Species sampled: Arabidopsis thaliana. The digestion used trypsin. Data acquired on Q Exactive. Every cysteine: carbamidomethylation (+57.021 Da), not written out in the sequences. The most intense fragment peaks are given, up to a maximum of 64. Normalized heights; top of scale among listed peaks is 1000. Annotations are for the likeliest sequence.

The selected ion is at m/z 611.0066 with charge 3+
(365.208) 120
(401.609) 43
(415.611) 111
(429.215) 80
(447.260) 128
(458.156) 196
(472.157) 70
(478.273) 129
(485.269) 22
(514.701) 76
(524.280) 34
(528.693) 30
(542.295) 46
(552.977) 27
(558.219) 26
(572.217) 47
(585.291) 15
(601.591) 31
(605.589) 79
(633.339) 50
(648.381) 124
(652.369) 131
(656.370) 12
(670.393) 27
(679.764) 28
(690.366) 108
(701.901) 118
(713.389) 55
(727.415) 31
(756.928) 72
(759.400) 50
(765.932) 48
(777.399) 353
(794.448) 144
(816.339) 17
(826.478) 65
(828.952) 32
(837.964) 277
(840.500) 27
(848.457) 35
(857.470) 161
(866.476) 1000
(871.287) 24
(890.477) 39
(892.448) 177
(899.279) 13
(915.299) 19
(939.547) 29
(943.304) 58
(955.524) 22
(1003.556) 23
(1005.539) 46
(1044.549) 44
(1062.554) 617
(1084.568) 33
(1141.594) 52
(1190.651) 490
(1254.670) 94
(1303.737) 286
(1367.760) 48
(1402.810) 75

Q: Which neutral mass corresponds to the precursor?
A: 1829.998 Da, which is the difference m/z − 1.00728 multiplied by 3.

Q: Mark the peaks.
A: 478.273 -> y4; 648.381 -> y6 +GI; 892.448 -> y8 +DE; 1005.539 -> y9 +L; 1062.554 -> y10 +G; 1190.651 -> y11 +K; 1303.737 -> y12 +I; 652.369 -> y12++; 1402.810 -> y13 +V; 701.901 -> y13++; 765.932 -> y14++ +Q; 794.448 -> y15++ +G; 837.964 -> y16++ +S; 866.476 -> y17++ +G; 429.215 -> b5; 826.478 -> b9; 759.400 -> y7-H2O; 1044.549 -> y10-H2O; 756.928 -> y14-H2O++; 828.952 -> y16-H2O++; 857.470 -> y17-H2O++

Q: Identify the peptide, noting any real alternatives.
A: VGSGQVIKGLDEGILSMK (confidence 0.99)

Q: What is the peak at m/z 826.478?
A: The ion observed at m/z 826.478 is b9. It represents the first 9 residues (VGSGQVIKG), charge 1+.

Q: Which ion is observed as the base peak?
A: Identity of m/z 866.476: y17++ - the last 17 residues (GSGQVIKGLDEGILSMK), charge 2+.

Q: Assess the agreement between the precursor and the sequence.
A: The m/z calculates to 611.0046, so the error is +3.2 ppm.

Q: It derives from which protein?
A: Peptidyl-prolyl cis-trans isomerase FKBP16-3, chloroplastic (FKBP16-3, O22870), residues 155 to 172 (other genes whose proteins hold it: 2).